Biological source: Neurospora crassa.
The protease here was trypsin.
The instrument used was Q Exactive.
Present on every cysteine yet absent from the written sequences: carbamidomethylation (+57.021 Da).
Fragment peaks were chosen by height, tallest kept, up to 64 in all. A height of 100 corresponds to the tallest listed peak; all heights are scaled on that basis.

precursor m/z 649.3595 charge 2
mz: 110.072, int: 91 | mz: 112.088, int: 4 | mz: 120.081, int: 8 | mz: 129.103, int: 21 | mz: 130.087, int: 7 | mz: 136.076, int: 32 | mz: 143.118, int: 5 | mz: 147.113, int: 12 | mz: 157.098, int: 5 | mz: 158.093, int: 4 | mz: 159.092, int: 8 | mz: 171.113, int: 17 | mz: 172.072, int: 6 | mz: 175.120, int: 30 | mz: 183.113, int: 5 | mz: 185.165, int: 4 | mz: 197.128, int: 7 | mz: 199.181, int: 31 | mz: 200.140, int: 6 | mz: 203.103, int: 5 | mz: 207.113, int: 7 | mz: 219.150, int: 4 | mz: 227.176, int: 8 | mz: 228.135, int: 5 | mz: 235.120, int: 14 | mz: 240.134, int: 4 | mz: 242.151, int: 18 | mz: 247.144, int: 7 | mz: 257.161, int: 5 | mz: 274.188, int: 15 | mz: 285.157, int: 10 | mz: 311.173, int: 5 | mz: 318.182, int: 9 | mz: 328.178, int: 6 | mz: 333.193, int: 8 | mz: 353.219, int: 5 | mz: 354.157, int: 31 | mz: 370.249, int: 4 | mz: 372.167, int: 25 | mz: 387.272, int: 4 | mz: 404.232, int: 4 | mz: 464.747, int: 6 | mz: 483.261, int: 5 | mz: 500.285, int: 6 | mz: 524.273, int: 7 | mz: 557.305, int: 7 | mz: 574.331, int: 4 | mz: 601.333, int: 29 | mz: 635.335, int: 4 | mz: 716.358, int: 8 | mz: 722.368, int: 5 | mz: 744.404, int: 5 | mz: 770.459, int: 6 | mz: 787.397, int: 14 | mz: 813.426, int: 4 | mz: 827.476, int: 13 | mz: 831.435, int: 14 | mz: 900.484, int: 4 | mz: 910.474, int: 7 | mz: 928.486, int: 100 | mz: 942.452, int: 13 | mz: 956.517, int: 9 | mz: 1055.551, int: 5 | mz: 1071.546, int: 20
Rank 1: IIGNLADTPEVR - 99%
Modified residues: none; Molecular formula: C56H96N16O19; Theoretical neutral mass: 1296.7038 Da; Precursor error: +0.5 ppm; Bond coverage: 8 of 11; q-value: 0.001; Measured neutral mass: 1296.704 Da
Peak annotations: immonium R-NH3 (112.088) | y1-NH3 (158.093) | y1 (175.120) | a2 (199.181) | b2 (227.176) | y2-NH3 (257.161) | y2 (274.188) | internal-IGN (285.157) | y4-NH3 (483.261) | y4 (500.285) | y5 (601.333) | y6 (716.358) | y7 (787.397) | y8 (900.484) | y10 (1071.546)